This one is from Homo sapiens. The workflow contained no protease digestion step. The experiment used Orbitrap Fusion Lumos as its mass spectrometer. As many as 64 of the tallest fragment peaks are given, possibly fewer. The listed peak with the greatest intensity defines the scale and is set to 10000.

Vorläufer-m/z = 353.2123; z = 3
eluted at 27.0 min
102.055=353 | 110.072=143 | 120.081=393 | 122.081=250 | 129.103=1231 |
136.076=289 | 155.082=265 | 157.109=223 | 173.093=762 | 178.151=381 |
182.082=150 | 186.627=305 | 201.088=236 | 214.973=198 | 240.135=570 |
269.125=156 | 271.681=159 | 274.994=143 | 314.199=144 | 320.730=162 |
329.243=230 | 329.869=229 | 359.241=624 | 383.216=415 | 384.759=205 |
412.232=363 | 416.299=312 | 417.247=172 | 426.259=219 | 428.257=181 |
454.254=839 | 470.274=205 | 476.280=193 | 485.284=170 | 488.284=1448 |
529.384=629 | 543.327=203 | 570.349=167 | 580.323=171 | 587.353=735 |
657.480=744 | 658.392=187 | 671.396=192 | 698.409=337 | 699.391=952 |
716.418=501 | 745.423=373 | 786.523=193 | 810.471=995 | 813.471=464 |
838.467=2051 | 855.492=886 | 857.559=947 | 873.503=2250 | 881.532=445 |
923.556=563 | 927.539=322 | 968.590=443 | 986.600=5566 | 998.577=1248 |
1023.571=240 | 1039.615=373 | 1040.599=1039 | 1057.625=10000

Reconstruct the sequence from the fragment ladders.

The neutral mass calculated from the precursor m/z 353.2123 and charge 3+ is 1056.615 Da.

y ladder, starting at 19.018 for water plus a proton, read from the C-terminus:
y? 359.241: +340.223 = an unassigned stretch
y? 488.284: +129.043 = E
y? 587.353: +99.069 = V
y? 658.392: +71.039 = A
y? 745.423: +87.031 = S
End of the y ladder to MH+: 312.20 = a mass that would fit R + R

b ladder (N-terminus first), start = proton (1.007):
b? 570.349: +569.342 = an unassigned stretch
b? 699.391: +129.042 = E
b? 855.492: +156.101 = R
Last b -> MH+ - H2O (whole peptide): 184.12 = perhaps A + L/I (order unknown)

These steps get as far as [312.20]SAVER[184.12], leaving the gaps open.

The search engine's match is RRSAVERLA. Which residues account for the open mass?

RR weighs 312.202, for the gap of 312.20.
LA weighs 184.121, for the gap of 184.12.
Total: 1056.615 Da calculated, 1056.615 Da from the precursor.

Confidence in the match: confident, 99%
What each peak is: 102.06: imm E | 157.11: b_2²⁺ | 359.24: y_3 | 383.22: b_3-NH3 | 454.25: b_4-NH3 | 470.27: y_4-H2O | 476.28: b_8-NH3²⁺ | 488.28: y_4 | 570.35: b_5 | 587.35: y_5 | 658.39: y_6 | 671.40: a_6 | 699.39: b_6 | 745.42: y_7 | 838.47: b_7-NH3 | 855.49: b_7 | 1057.63: precursor